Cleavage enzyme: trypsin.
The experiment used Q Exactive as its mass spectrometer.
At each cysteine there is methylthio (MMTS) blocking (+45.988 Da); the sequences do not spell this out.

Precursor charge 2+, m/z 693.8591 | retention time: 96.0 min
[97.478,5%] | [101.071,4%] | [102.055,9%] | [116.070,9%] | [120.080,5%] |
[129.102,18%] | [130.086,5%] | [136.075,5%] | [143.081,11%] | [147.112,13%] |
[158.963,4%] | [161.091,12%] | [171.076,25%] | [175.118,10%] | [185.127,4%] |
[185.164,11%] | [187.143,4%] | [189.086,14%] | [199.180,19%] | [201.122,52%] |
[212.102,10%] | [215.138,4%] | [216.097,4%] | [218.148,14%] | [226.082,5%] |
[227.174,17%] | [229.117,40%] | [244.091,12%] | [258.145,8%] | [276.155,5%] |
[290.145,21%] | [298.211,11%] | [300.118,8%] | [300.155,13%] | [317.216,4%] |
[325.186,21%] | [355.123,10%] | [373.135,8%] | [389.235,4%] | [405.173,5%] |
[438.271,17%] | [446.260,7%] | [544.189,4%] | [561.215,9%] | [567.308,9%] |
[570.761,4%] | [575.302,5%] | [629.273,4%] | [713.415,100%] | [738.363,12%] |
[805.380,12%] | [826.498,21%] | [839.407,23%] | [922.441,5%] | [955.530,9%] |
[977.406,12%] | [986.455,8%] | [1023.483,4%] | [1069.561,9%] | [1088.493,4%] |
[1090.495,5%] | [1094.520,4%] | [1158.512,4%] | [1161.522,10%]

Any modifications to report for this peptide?
The answer is no.

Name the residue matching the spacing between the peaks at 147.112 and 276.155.
gap=129.043; residue=glutamate (E); residue mass=129.043

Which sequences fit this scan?
STENEIPNLIEK
Assignment confidence: high

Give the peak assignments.
mz,ion
713.415,y6
171.076,b2-H2O
325.186,IPN internal
826.498,y7
129.102,y1-H2O
438.271,IPNL internal
189.086,b2
147.112,y1
161.091,a2
355.123,ENE-H2O internal
561.215,b5
102.055,Imm-E
567.308,PNLIE internal
955.530,y8
373.135,ENE internal
300.118,b3-H2O
258.145,y2-H2O
130.086,y1-NH3
276.155,y2
544.189,b5-NH3
1094.520,b10-NH3
389.235,y3
Likely co-fragmented peptide: DLATM[Oxidation]TYEEVAK (2+, m/z 693.83): y2 218.148, b2 229.117, b3 300.155, y3 317.216, y4 446.260, y5 575.302, y6 738.363, y7 839.407